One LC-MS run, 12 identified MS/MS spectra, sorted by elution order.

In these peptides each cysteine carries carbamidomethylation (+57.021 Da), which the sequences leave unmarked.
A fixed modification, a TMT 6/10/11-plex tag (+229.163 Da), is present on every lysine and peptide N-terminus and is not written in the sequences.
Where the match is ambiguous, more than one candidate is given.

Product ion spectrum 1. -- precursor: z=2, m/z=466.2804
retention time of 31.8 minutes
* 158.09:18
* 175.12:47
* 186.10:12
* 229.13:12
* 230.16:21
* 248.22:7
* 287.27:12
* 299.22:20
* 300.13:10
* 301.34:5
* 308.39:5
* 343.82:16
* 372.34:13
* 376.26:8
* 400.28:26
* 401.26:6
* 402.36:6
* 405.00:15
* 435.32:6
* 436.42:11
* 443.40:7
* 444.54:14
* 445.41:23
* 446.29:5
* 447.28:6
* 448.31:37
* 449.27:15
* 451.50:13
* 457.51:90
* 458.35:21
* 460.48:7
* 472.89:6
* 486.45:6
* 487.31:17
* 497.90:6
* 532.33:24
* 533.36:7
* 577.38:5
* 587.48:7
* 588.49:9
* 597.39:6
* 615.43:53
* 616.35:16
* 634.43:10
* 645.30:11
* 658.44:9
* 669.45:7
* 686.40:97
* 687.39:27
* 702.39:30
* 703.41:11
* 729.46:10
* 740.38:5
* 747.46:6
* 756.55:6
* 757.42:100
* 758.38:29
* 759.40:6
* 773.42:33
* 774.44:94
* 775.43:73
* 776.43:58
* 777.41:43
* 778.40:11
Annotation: {"158.09": "y1-NH3", "175.12": "y1", "229.13": "y2-NH3", "287.27": "b1", "299.22": "y3-H2O", "372.34": "a2", "400.28": "b2", "401.26": "b2 13C", "457.51": "precursor-H2O++", "487.31": "b3", "532.33": "y5", "533.36": "y5 13C", "597.39": "b4-H2O", "615.43": "b4", "616.35": "b4 13C", "645.30": "y6", "658.44": "a5", "669.45": "b5-NH3", "686.40": "b5", "687.39": "b5 13C", "729.46": "a6", "740.38": "b6-NH3", "757.42": "b6", "758.38": "b6 13C"}
Candidate sequences:
- GISQAAR [0.99]
Share of listed intensity explained: 49%; Observed mass: 930.546 Da; Residues the ladder does not order: none

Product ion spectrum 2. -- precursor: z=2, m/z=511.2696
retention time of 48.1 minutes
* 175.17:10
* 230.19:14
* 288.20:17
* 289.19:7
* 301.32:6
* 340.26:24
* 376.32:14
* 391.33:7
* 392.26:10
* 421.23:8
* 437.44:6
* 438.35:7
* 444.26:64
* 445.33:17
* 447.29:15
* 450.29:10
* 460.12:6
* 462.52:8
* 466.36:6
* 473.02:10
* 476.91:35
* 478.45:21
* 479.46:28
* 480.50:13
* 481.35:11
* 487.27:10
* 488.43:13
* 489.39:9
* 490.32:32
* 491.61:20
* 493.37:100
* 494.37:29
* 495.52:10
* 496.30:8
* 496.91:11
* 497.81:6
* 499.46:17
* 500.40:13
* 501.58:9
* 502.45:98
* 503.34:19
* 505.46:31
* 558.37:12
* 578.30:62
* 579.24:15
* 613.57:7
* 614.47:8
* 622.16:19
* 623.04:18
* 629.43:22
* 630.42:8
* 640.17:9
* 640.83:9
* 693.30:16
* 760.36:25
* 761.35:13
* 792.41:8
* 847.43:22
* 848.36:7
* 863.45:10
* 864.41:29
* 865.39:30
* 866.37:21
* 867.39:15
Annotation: {"175.17": "y1", "301.32": "a1", "444.26": "b2", "445.33": "b2 13C", "502.45": "precursor-H2O++", "558.37": "b3", "578.30": "y5", "579.24": "y5 13C", "629.43": "b4", "630.42": "b4 13C", "693.30": "y6", "760.36": "b5", "761.35": "b5 13C", "847.43": "b6", "848.36": "b6 13C"}
Candidate sequences:
- VDNAMSR [0.98]
Share of listed intensity explained: 33%; Observed mass: 1020.525 Da; Residues the ladder does not order: none

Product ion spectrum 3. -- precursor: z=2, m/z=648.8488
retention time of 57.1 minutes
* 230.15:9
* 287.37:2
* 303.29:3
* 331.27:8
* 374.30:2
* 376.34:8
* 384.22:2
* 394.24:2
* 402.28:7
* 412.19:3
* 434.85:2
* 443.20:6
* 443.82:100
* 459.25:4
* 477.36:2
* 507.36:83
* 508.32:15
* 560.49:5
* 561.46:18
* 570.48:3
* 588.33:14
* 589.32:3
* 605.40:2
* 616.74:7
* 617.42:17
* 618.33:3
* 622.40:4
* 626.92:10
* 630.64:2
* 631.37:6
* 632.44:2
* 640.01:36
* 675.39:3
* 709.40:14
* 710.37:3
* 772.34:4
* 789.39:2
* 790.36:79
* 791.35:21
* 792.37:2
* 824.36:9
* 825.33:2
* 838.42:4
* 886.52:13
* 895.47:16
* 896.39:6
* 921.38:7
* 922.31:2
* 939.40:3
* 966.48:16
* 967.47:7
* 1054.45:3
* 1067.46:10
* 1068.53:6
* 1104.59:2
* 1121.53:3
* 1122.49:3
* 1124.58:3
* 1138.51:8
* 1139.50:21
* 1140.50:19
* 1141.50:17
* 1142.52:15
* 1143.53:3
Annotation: {"303.29": "a1", "331.27": "b1", "374.30": "a2", "376.34": "y1", "384.22": "b2-H2O", "402.28": "b2", "459.25": "b3", "507.36": "y2", "508.32": "y2 13C", "588.33": "b4", "589.32": "b4 13C", "605.40": "y3-NH3", "622.40": "y3", "640.01": "precursor-H2O++", "675.39": "b5", "709.40": "y4", "710.37": "y4 13C", "772.34": "b6-H2O", "790.36": "b6", "791.35": "b6 13C", "838.42": "y5", "895.47": "y6", "896.39": "y6 13C", "921.38": "b7", "922.31": "b7 13C", "966.48": "y7", "967.47": "y7 13C"}
Candidate sequences:
- TAGESDMK [0.99]
Share of listed intensity explained: 52%; Observed mass: 1295.683 Da; Residues the ladder does not order: none

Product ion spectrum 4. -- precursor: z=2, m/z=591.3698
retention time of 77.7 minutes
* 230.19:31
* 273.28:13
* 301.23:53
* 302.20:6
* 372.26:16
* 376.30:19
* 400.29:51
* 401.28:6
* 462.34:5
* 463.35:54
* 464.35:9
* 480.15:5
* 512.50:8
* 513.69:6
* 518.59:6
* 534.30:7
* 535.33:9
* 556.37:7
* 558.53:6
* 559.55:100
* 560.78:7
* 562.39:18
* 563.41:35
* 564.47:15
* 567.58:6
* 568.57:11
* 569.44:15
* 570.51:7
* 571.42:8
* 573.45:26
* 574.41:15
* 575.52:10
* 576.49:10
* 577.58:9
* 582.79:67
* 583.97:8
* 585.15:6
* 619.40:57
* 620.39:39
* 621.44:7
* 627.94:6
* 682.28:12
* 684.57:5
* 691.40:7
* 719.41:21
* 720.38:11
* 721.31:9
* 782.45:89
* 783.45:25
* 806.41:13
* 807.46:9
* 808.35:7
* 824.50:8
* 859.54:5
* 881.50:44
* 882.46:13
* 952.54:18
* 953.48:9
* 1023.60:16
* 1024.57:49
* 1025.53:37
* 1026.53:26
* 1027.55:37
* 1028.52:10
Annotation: {"273.28": "a1", "301.23": "b1", "372.26": "a2", "376.30": "y1", "400.29": "b2", "401.28": "b2 13C", "463.35": "y2", "464.35": "y2 13C", "535.33": "a3", "562.39": "y3", "563.41": "b3", "564.47": "b3 13C", "582.79": "precursor-H2O++", "619.40": "y4", "691.40": "a5", "719.41": "b5", "720.38": "b5 13C", "782.45": "y5", "783.45": "y5 13C", "806.41": "b6", "881.50": "y6", "882.46": "y6 13C"}
Candidate sequences:
- AVYGVSK [0.99]
Share of listed intensity explained: 51%; Observed mass: 1180.725 Da; Residues the ladder does not order: none

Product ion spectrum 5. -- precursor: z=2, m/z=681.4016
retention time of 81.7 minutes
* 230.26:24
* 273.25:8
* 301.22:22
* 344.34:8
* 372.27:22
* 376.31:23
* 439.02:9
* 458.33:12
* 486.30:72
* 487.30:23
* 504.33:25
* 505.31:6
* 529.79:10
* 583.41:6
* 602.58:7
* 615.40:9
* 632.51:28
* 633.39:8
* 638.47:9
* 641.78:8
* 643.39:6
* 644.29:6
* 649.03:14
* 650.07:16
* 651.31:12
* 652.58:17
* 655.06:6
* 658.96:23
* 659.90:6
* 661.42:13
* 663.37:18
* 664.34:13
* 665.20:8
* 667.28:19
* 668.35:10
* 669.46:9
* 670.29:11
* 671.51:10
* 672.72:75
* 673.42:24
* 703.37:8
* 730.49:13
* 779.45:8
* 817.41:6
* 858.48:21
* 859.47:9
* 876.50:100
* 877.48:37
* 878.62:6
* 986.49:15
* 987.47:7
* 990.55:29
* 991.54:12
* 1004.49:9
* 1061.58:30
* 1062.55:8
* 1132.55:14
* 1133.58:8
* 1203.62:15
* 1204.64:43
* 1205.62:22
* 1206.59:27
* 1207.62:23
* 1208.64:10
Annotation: {"273.25": "a1", "301.22": "b1", "344.34": "a2", "372.27": "b2", "376.31": "y1", "439.02": "y5++", "458.33": "a3", "486.30": "b3", "504.33": "y2", "505.31": "y2 13C", "583.41": "b4", "615.40": "y3-NH3", "632.51": "y3", "633.39": "y3 13C", "672.72": "precursor-H2O++", "730.49": "b5", "779.45": "y4", "858.48": "b6", "876.50": "y5", "877.48": "y5 13C", "986.49": "b7", "987.47": "b7 13C", "990.55": "y6", "991.54": "y6 13C", "1061.58": "y7", "1062.55": "y7 13C"}
Candidate sequences:
- AANPFQQK [0.99]
Share of listed intensity explained: 54%; Observed mass: 1360.789 Da; Residues the ladder does not order: none

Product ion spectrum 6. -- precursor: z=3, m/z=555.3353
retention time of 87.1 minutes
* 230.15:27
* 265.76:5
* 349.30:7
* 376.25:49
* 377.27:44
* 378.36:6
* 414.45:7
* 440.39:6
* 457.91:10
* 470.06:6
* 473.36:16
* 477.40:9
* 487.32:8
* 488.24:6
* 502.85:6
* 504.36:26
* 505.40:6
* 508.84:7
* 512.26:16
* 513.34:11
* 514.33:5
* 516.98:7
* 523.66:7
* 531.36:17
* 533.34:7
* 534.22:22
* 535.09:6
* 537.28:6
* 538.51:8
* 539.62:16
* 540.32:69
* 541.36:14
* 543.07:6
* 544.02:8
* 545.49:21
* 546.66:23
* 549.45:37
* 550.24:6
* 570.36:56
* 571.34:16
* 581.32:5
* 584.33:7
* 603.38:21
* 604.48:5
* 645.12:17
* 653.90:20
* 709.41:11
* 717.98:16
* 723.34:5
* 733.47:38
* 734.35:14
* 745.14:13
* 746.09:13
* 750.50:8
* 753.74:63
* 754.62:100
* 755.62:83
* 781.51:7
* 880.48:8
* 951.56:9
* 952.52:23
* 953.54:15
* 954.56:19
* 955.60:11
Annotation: {"265.76": "b3++", "376.25": "y1", "414.45": "b6++", "457.91": "b7++", "487.32": "y2-NH3", "504.36": "y2", "505.40": "y2 13C", "512.26": "b3-H2O", "531.36": "b8++", "549.45": "precursor-H2O+++", "603.38": "y3", "604.48": "y3 13C", "645.12": "b10++", "733.47": "y4-NH3", "734.35": "y4-NH3 13C", "750.50": "y4"}
Candidate sequences:
- GSRPLSSFVQK [0.99]
Share of listed intensity explained: 24%; Observed mass: 1662.984 Da; Residues the ladder does not order: G1-R3, P4-S6

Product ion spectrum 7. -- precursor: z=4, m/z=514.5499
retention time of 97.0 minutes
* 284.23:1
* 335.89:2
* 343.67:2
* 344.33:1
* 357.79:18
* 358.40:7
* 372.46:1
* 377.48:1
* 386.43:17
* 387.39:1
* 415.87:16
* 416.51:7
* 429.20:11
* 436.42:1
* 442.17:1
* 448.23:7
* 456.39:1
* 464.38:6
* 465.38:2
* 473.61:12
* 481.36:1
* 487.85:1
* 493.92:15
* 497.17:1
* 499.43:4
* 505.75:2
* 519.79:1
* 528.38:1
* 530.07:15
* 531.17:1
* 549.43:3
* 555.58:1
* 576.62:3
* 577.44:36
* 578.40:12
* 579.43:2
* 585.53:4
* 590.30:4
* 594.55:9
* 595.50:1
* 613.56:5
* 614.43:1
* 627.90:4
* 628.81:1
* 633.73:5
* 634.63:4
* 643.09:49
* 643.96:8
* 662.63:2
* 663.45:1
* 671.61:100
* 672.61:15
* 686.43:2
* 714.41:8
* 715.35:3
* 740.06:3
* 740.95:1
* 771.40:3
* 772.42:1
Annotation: {"357.79": "b4++", "386.43": "b5++", "415.87": "y5++", "429.20": "y9+++", "464.38": "b2", "465.38": "b2 13C", "473.61": "y6++ or y4", "493.92": "y11+++", "499.43": "b7++", "530.07": "y7++", "549.43": "a3", "577.44": "b3", "578.40": "b3 13C", "594.55": "y8++", "613.56": "b9++", "643.09": "y9++", "671.61": "y10++", "714.41": "b4", "715.35": "b4 13C", "740.06": "y11++", "771.40": "b5", "772.42": "b5 13C"}
Candidate sequences:
- SFLHGPELDKGQLR [0.99]
Share of listed intensity explained: 77%; Observed mass: 2054.170 Da; Residues the ladder does not order: S1-F2, L8-D9, K10-R14

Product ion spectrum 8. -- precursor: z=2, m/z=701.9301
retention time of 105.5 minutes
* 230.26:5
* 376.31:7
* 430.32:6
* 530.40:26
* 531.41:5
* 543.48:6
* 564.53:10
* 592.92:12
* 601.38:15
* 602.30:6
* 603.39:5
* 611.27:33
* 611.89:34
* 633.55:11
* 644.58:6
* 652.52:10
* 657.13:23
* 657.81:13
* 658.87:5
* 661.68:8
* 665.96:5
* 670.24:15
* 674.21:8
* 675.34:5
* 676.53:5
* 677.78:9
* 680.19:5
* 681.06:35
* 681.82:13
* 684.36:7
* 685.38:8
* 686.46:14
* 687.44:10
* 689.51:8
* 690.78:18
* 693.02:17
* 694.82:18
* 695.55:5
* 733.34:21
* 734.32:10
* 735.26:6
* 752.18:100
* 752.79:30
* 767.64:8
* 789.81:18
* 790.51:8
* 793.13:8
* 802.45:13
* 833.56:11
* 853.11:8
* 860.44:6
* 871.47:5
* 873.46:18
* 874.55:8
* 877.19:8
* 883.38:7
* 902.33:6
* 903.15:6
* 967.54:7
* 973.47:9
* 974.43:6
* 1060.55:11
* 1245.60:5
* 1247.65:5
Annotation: {"376.31": "y1", "430.32": "b2", "530.40": "y3", "531.41": "y3 13C", "543.48": "b3", "601.38": "y4", "602.30": "y4 13C", "685.38": "b4-H2O", "693.02": "precursor-H2O++", "802.45": "b5", "860.44": "y6", "873.46": "b6", "874.55": "b6 13C", "973.47": "y7", "974.43": "y7 13C", "1060.55": "y8"}
Candidate sequences:
- LSLCVAPGK [0.90]
Share of listed intensity explained: 21%; Observed mass: 1401.846 Da; Residues the ladder does not order: C4-V5, P7-G8

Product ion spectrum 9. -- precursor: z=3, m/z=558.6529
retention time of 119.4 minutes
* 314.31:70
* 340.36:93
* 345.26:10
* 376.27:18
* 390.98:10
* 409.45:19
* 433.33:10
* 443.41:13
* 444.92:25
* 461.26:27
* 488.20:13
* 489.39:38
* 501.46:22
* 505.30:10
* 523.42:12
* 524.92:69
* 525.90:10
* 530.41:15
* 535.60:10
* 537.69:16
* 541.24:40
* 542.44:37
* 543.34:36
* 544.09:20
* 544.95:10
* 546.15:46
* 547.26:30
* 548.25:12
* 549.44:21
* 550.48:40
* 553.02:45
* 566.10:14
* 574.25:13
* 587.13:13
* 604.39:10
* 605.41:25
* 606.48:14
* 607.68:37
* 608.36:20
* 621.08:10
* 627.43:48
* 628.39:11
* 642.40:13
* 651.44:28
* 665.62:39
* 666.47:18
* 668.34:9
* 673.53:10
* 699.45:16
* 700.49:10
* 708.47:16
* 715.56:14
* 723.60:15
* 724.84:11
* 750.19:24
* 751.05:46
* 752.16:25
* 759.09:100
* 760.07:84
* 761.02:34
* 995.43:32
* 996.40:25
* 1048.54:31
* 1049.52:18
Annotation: {"340.36": "y3++", "345.26": "b1", "489.39": "b6-H2O++", "535.60": "y6++", "605.41": "b3", "665.62": "y8++", "995.43": "b6", "996.40": "b6 13C"}
Candidate sequences:
- DFLFQDFKR [0.85]
Share of listed intensity explained: 16%; Observed mass: 1672.937 Da; Residues the ladder does not order: F2-L3, F4-D6, F7-R9

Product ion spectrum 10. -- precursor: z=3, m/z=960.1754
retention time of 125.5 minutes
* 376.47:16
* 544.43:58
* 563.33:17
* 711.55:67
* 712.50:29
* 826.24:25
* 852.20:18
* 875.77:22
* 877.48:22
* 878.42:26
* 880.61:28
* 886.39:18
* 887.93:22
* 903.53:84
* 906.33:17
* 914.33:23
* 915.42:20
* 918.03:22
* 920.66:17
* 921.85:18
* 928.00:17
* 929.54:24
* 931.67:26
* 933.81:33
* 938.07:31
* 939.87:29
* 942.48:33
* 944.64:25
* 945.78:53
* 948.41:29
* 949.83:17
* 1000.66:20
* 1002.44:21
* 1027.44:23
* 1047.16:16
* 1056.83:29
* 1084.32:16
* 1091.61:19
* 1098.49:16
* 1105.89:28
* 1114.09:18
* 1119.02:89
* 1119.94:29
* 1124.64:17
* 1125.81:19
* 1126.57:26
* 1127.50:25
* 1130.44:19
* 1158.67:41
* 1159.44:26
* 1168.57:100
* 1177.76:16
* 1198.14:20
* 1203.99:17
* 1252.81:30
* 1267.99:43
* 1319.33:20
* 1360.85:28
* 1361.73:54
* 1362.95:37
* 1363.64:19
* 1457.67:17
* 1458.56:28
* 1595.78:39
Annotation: {"376.47": "y1", "544.43": "y3", "563.33": "b3", "711.55": "y9++", "852.20": "b13++", "880.61": "b6", "1027.44": "b7", "1105.89": "y6", "1126.57": "b8", "1130.44": "y16++", "1158.67": "y17++", "1168.57": "b17++", "1267.99": "y19++", "1457.67": "b11"}
Candidate sequences:
- DFAGPYFVSEDNMAFGKPAK [0.99]
Share of listed intensity explained: 27%; Observed mass: 2877.504 Da; Residues the ladder does not order: F2-A3, P5-Y6, S9-D11, N12-M13, F15-K17, P18-A19

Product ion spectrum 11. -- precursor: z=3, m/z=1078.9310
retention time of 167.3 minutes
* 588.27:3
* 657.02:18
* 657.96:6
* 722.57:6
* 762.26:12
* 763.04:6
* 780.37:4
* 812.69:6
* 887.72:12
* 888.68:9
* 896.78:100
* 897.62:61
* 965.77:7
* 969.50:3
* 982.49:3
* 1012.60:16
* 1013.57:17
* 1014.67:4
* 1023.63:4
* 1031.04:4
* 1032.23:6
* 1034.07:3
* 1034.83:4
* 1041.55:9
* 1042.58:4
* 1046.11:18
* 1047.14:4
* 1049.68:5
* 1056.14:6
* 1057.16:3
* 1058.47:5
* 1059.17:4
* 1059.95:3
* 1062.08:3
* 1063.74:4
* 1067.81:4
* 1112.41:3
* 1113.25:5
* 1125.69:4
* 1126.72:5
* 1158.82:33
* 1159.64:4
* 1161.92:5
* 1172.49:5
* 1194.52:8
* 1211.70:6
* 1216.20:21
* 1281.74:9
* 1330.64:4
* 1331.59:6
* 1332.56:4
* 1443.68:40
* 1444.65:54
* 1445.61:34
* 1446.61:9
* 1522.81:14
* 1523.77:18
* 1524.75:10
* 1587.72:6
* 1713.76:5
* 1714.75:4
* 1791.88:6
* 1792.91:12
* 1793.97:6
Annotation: {"588.27": "y3", "812.69": "y13++", "887.72": "y15-H2O++", "896.78": "y15++", "1012.60": "y7", "1013.57": "a7", "1032.23": "y18++", "1041.55": "b7", "1042.58": "b7 13C", "1125.69": "y8", "1172.49": "b8", "1330.64": "b10", "1443.68": "b11", "1522.81": "y12", "1523.77": "b12-NH3", "1524.75": "b12-NH3 13C"}
Candidate sequences:
- TFITSDFMTGIPATPGNEIPVEVVLK [0.90]
Share of listed intensity explained: 37%; Observed mass: 3233.771 Da; Residues the ladder does not order: T1-F7, T9-G10, P12-A13, P15-E18, P20-V23, V24-K26

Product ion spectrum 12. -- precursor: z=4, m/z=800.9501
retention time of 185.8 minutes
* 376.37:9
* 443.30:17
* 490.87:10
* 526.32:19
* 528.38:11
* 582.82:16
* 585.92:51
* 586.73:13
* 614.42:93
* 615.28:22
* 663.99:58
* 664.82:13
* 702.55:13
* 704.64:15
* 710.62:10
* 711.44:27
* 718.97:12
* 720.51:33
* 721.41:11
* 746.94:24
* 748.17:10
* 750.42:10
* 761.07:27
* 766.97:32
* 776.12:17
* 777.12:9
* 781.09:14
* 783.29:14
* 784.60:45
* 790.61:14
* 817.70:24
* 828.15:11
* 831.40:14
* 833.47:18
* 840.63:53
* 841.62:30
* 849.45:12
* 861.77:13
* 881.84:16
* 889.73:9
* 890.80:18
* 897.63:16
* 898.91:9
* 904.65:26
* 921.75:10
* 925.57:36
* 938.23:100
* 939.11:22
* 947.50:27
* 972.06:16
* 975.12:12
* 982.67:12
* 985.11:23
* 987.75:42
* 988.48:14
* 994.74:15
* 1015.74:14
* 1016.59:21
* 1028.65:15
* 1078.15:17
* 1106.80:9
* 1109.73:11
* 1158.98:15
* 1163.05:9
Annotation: {"376.37": "y1", "585.92": "y8++", "614.42": "y9++", "663.99": "y10++", "720.51": "b5 or y11++", "761.07": "b13++", "784.60": "y12++", "817.70": "b14++", "833.47": "b6", "897.63": "y14++", "938.23": "b16++", "982.67": "y16++", "987.75": "b17++", "1158.98": "b21++"}
Candidate sequences:
- QSGAFLSTSEGLILQLVGDAVHPQFK [0.99]
Share of listed intensity explained: 39%; Observed mass: 3199.771 Da; Residues the ladder does not order: Q1-L6, S7-E10, G11-L12, Q15-L16, D19-V21, H22-F25

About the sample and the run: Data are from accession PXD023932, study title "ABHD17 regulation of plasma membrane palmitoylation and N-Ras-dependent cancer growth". The sample under study is from Homo sapiens. Recorded for this sample: strain: OCI-AML3; material: cells. Protein digestion was performed with trypsin. Fragmentation type: CID. Fragments were measured at unit resolution, so match them within 0.5 m/z.